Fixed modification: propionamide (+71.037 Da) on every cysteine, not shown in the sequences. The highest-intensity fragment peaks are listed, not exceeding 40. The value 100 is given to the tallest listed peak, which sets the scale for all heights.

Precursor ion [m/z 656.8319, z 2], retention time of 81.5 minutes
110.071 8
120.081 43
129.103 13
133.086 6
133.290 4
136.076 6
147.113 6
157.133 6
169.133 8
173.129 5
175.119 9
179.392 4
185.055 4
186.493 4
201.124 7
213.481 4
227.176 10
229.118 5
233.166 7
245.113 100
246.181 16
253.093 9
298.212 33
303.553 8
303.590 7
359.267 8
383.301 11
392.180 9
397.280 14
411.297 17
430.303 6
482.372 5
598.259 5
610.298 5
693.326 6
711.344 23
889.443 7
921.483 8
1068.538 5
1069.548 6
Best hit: HDPTFLPLFPE
P(correct): 0.99
Next best: -
Modifications: none
Chemical formula: C64H89N13O17
Error: -0.5 ppm
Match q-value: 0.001
Cleavage: one end was not made by the enzyme
Residues the ladder does not order: H1-D2, P3-F5, P7-L8, P10-E11
Identified fragments: 110.071 is Imm-H, 120.081 is Imm-F, 245.113 is y2, 253.093 is b2, 392.180 is y3, 598.259 is b5, 693.326 is b6-H2O, 711.344 is b6, 921.483 is b8, 1068.538 is b9, 1069.548 is b9 13C

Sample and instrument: The sample was prepared from Bos taurus. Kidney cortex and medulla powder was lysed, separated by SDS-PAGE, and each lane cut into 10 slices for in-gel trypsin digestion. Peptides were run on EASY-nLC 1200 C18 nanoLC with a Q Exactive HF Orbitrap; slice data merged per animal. Protease used: trypsin. Note that the instrument was Q Exactive HF.